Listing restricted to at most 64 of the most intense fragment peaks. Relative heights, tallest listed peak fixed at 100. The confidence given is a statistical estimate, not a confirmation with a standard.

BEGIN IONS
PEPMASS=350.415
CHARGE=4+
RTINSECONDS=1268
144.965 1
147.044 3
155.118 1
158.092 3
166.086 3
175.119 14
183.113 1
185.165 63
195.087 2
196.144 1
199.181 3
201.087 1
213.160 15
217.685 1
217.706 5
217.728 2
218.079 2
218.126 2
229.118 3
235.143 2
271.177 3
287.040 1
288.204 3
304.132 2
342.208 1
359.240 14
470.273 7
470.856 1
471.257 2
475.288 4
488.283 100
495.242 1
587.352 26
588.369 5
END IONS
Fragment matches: [(175.119, "y1"), (288.204, "y2"), (359.240, "y3"), (488.283, "y4"), (158.092, "y1-NH3"), (271.177, "y2-NH3"), (342.208, "y3-NH3"), (470.273, "y4-H2O"), (471.257, "y4-NH3"), (183.113, "b2-H2O"), (201.087, "int EA")]
Peptide candidates:
* LSDYESSEEAIR (0.90)
PTMs: none | Chemical formula: C58H91N15O25 | Calculated monoisotopic mass: 1397.6311 Da | Intensity explained: 50% | Cleavages seen: 4 of 11 | Residues whose order the peaks leave open: L1-E8

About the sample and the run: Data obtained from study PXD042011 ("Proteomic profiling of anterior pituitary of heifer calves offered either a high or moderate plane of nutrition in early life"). Material from Bos taurus was analysed. The sample: material: anterior pituitary; time: 21 weeks of age. Proteolysis was carried out with trypsin. The measurements used Q Exactive HF as the mass spectrometer and HCD for fragmentation.